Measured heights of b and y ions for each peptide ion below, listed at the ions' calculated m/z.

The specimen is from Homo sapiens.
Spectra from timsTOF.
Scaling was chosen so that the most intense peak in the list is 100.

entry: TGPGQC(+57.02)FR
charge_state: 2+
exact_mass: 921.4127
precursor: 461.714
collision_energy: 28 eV
ions:
- [322.187, 22, "y2"]
- [482.218, 55, "y3"]
- [601.240, 21, "b6"]
- [610.277, 52, "y4"]
- [667.298, 100, "y5"]
- [764.351, 30, "y6"]
- [821.372, 21, "y7"]

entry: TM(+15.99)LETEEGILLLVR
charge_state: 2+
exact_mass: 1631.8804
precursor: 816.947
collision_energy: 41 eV
ions:
- [387.271, 74, "y3"]
- [491.217, 40, "b4"]
- [613.440, 43, "y5"]
- [721.307, 100, "b6"]
- [783.545, 44, "y7"]
- [1041.630, 21, "y9"]
- [1271.721, 31, "y11"]

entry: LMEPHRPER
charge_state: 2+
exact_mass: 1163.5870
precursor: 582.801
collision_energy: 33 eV
ions:
- [245.132, 38, "b2"]
- [401.214, 100, "y3"]
- [557.315, 23, "y4"]
- [764.387, 32, "b6"]
- [791.427, 29, "y6"]
- [920.470, 34, "y7"]
- [990.483, 4, "b8"]
- [1051.510, 5, "y8"]